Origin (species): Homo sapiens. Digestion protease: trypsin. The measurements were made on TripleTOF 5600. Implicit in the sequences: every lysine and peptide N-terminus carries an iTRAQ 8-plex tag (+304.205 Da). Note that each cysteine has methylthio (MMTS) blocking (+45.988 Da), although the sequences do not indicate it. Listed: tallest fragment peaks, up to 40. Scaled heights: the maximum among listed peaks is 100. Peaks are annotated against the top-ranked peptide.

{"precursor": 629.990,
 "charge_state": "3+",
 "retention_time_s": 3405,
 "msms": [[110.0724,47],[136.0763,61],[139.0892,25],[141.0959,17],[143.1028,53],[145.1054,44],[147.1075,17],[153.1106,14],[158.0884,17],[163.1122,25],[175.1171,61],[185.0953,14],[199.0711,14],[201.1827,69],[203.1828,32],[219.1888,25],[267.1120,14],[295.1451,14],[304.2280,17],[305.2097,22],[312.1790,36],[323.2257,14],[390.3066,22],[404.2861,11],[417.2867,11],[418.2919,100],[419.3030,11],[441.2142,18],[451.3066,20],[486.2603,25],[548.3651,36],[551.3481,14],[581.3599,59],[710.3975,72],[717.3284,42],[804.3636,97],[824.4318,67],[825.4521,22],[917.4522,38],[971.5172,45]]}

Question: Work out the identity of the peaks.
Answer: b1 (418.2919), y6 (804.3636), b3 (710.3975), b4 (824.4318), Imm-Y (136.0763), y1 (175.1171), b2 (581.3599), Imm-H (110.0724), b5 (971.5172), y5 (717.3284), y7 (917.4522), y2 (312.1790), a1 (390.3066), whole tag (305.2097), y3 (441.2142)

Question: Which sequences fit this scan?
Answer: LYENFISEFEHR - high, 99%